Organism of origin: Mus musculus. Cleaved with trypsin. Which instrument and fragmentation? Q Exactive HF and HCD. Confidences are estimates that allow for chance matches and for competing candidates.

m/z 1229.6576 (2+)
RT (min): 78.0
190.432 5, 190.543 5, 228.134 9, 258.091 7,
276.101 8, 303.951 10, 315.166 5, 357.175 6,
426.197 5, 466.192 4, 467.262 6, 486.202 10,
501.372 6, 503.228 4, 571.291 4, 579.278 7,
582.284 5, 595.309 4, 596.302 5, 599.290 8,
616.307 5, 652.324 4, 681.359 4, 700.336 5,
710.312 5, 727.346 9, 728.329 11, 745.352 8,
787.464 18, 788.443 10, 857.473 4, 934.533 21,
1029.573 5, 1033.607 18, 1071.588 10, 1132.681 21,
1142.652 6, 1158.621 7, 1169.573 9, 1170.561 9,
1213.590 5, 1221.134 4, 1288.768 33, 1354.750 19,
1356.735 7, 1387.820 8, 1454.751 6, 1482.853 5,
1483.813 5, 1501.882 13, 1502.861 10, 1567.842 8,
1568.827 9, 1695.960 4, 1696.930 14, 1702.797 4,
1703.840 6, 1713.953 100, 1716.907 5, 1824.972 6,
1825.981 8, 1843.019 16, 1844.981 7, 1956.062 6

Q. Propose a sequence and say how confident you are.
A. GMSLNLEPDNVGVVVFGNDKLIK (0.99)

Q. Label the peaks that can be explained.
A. internal LN = 228.13; b3-H2O = 258.09; b3 = 276.10; internal SLN = 315.17; internal NLE = 357.18; internal PDNV = 426.20; b5-NH3 = 486.20; y4 = 501.37; b5 = 503.23; internal PDNVGV = 582.28; b6-NH3 = 599.29; b6 = 616.31; b7-H2O = 727.35; b7-NH3 = 728.33; b7 = 745.35; y7 = 787.46; y16++ = 857.47; y8 = 934.53; y9 = 1033.61; y10 = 1132.68; b11 = 1170.56; p-NH3++ = 1221.13; y12 = 1288.77; y13 = 1387.82; y14 = 1501.88; y16-H2O = 1695.96; y16-NH3 = 1696.93; y16 = 1713.95; y17-H2O = 1824.97; y17-NH3 = 1825.98; y17 = 1843.02; y18 = 1956.06

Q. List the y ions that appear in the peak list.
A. y4, y7, y8, y9, y10, y12, y13, y14, y16, y17 and y18.

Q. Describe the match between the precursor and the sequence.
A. The calculated value is m/z 1229.6541, and the resulting error is +2.8 ppm.

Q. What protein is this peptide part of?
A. ATP synthase F(1) complex subunit alpha, mitochondrial (Atp5f1a, Q03265), residues 104 to 126.

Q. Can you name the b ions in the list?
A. b3, b5, b6, b7 and b11.